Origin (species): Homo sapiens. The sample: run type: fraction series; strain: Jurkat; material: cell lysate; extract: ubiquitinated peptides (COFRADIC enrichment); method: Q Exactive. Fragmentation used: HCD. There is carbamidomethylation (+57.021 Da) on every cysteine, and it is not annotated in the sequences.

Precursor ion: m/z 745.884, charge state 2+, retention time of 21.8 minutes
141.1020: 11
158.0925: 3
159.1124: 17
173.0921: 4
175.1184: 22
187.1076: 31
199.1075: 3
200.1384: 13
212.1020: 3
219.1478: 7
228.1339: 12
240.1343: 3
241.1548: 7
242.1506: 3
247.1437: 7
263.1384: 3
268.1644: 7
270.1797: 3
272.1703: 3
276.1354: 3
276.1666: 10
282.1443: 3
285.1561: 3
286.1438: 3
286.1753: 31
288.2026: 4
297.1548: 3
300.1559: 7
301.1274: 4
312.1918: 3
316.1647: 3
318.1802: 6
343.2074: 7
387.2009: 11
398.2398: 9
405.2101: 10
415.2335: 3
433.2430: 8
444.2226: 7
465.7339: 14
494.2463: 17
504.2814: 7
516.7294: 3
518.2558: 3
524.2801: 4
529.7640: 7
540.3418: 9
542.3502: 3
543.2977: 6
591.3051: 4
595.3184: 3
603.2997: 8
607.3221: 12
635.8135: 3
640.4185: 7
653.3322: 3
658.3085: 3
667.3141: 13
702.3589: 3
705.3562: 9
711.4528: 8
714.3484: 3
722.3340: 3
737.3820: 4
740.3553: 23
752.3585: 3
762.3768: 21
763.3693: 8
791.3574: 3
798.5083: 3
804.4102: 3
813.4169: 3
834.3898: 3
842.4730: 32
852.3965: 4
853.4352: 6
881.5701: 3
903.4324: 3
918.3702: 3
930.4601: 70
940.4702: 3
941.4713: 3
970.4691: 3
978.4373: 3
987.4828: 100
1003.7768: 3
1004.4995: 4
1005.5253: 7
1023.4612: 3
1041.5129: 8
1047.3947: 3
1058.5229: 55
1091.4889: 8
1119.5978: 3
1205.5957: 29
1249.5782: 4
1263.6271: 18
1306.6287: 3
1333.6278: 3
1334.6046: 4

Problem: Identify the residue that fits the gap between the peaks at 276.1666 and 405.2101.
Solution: The separation is 129.0435, consistent with glutamate (E) at residue mass 129.0426.

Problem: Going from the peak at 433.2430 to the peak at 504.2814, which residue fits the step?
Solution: Gap: 71.0384 | Match: alanine (A) | Residue mass: 71.0371

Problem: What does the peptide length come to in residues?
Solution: It contains 15 residues.

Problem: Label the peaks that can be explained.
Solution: b(11) 987.4828 | y(9) 930.4601 | y(11) 1058.5229 | b(3) 286.1753 | b(2) 187.1076 | y(12) 1205.5957 | y(1) 175.1184 | y(7) 762.3768 | a(2) 159.1124 | y(10)(2+) 494.2463 | y(9)(2+) 465.7339 | y(3)-18 387.2009 | y(2) 276.1666 | y(3) 405.2101 | y(6) 705.3562 | b(4) 433.2430 | y(11)-17 1041.5129 | y(12)(2+) 603.2997 | b(3)-18 268.1644 | b(5) 504.2814 | int. VF 247.1437 | y(11)(2+) 529.7640 | int. VF-28 219.1478 | int. VFA 318.1802 | b(6)-18 543.2977 | parent-17(2+) 737.3820 | y(5) 591.3051 | y(14)(2+) 702.3589 | b(11)-17 970.4691 | int. FAG 276.1354 | y(1)-17 158.0925 | int. AGPA 297.1548 | b(4)-18 415.2335

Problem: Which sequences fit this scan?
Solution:
1) SVVFAGPAGNSVETR [high]